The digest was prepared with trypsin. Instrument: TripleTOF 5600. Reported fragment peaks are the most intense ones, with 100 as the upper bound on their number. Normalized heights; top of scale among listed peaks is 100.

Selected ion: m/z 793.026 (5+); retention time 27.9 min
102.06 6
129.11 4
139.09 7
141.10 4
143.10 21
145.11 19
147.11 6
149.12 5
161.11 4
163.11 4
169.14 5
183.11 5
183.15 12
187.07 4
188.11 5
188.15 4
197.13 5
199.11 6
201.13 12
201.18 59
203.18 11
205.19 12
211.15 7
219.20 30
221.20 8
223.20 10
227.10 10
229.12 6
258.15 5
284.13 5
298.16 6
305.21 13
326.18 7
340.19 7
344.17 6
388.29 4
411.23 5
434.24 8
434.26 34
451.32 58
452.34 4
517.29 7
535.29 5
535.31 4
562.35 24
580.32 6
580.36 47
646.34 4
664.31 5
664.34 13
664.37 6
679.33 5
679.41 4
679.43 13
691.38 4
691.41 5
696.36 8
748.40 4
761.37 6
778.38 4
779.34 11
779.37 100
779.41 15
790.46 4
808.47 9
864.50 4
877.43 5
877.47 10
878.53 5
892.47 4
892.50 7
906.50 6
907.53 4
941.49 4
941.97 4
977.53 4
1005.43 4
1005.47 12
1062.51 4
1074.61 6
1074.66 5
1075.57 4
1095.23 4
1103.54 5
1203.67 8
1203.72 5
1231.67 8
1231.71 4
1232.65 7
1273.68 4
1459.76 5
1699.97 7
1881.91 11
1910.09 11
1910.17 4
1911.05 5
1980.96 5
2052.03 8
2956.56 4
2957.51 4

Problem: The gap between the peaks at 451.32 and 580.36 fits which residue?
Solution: For a gap of 129.04, the match is glutamate (E), with residue mass 129.04.

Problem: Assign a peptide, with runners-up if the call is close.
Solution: {"(+304.21)-ETEDPEGEEK(+304.21)EVAPLEAERPLPVEVEK(+304.21)": "99%"}

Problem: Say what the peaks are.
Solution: 102.06: Imm-E, 284.13: PEG internal, 305.21: cleaved tag, 340.19: PLE internal, 434.26: b1, 451.32: y1, 517.29: b2-H2O, 535.31: b2, 562.35: y2-H2O, 580.36: y2, 646.34: b3-H2O, 664.34: b3, 679.43: y3, 761.37: b4-H2O, 779.37: b4, 790.46: y4-H2O, 808.47: y4, 907.53: y5, 1005.47: b6, 1699.97: y12, 1881.91: b11, 1910.09: y14, 1980.96: b12, 2052.03: b13, 2957.51: b21

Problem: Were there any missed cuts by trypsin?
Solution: 1 missed: after K10.

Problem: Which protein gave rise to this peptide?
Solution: PWWP domain-containing protein (HDGF, A0ABI7X5Q9), residues 214 to 240.